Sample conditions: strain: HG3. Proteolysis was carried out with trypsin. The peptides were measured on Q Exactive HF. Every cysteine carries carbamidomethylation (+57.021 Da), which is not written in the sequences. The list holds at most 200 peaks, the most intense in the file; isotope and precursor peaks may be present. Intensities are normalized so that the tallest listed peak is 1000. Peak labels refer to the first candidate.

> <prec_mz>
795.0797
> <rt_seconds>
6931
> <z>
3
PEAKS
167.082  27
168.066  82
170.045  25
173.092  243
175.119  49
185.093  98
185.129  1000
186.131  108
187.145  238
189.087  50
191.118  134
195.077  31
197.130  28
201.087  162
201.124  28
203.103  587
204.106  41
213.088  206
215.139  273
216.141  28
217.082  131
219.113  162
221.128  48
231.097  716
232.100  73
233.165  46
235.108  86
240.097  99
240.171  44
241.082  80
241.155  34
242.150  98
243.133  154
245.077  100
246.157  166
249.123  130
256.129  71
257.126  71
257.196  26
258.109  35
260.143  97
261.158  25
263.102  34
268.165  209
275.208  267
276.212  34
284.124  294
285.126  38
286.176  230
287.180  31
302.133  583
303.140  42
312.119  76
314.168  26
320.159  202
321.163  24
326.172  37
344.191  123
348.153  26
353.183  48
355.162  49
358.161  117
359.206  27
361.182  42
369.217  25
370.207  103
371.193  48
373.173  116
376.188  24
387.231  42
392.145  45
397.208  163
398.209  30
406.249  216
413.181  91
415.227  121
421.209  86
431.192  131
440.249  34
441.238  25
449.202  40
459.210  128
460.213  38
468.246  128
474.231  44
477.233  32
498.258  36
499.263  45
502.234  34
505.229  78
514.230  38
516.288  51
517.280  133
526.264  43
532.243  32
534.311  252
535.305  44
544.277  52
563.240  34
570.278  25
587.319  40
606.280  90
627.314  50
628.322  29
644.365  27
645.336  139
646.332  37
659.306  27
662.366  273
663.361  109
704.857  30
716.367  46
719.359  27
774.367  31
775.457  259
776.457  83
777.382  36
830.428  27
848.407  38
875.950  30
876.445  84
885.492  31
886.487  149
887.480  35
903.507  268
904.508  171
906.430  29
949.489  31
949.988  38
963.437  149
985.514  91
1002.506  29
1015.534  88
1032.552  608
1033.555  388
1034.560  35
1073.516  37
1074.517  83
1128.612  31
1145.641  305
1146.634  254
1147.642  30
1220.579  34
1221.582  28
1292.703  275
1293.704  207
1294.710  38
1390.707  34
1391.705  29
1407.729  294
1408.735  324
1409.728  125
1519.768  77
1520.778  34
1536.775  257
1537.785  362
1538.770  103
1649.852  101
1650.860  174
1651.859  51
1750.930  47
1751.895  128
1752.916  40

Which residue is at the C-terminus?
The residue is lysine (K).

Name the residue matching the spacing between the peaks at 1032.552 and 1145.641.
The spacing of 113.089 matches leucine or isoleucine (L/I), whose residue mass is 113.084.

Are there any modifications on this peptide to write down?
None to report.

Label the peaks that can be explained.
275.21: y2 +KK, 406.25: y3 +M, 534.31: y4 +Q, 662.37: y5 +Q, 775.46: y6 +L, 903.51: y7 +Q, 1032.55: y8 +E, 1145.64: y9 +L, 1292.70: y10 +F, 1407.73: y11 +D, 1536.78: y12 +E, 1649.85: y13 +L, 875.95: y14++ +T, 949.49: y15++ +F, 185.13: b2 +LA, 286.18: b3 +T, 257.20: y2-H2O, 517.28: y4-NH3, 645.34: y5-NH3, 886.49: y7-NH3, 1015.53: y8-NH3, 1128.61: y9-NH3, 1390.71: y11-NH3, 268.17: b3-H2O, 397.21: b4-H2O, 468.25: b5-H2O, 716.37: b7-H2O, 1073.52: b10-H2O, 1220.58: b11-H2O, 284.12: int. ATE-H2O, 302.13: int. ATE, 320.16: int. AFT, 353.18: int. LEQ-H2O, 358.16: int. LED, 370.21: int. QLQ, 371.19: int. LEQ, 373.17: int. ATEA, 376.19: int. DFL, 392.15: int. EDF, 449.20: int. TEAF, 459.21: int. TLED, 505.23: int. LEDF, 186.13: b2 iso1, 276.21: y2 iso1, 285.13: int. ATE-H2O iso1, 287.18: b3 iso1, 303.14: int. ATE iso1, 321.16: int. AFT iso1, 398.21: b4-H2O iso1, 460.21: int. TLED iso1, 776.46: y6 iso1, 904.51: y7 iso1, 949.99: y15++ iso1, 1033.56: y8 iso1, 1034.56: y8 iso2, 1221.58: b11-H2O iso1, 1293.70: y10 iso1, 1294.71: y10 iso2, 1391.71: y11-NH3 iso1, 1408.74: y11 iso1, 1409.73: y11 iso2, 1537.79: y12 iso1, 1650.86: y13 iso1, 1651.86: y13 iso2

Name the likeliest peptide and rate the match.
LATEAFTLEDFLEQLQQMKK
Estimated probability: 99%

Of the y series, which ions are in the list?
y2, y3, y4, y5, y6, y7, y8, y9, y10, y11, y12, y13, y14 and y15.